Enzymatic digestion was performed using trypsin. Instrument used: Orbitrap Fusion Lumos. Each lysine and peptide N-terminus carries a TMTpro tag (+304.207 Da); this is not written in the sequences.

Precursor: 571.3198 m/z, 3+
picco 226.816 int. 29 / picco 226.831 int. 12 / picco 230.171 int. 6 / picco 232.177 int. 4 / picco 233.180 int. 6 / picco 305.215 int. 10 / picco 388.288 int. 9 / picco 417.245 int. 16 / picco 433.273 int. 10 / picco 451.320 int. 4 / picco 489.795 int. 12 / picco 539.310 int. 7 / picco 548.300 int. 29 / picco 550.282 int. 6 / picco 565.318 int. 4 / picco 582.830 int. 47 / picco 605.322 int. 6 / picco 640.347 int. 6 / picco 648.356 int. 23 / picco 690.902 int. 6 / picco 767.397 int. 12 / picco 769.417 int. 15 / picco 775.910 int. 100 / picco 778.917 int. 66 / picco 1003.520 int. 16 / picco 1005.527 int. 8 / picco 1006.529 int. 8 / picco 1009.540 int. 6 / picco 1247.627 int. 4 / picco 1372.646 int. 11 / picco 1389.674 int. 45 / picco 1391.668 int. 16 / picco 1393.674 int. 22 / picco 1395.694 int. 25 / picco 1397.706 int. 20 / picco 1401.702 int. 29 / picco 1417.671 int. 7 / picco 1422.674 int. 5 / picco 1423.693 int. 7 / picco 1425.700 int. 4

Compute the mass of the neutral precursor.
The value is 1710.938 Da, the product of (m/z − 1.00728) and 3.

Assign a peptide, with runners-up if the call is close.
QDGEKELER - 99%

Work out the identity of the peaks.
- 305.215: whole tag
- 417.245: y3
- 433.273: b1
- 489.795: y5(2+)
- 548.300: b2
- 565.318: p-H2O(3+)
- 582.830: y7(2+)
- 605.322: b3
- 640.347: y8(2+)
- 648.356: b6(2+)
- 769.417: b8(2+)

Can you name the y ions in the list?
y3, y5, y7 and y8.

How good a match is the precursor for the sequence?
Taking 571.3205 as the calculated m/z, the error equals -1.3 ppm.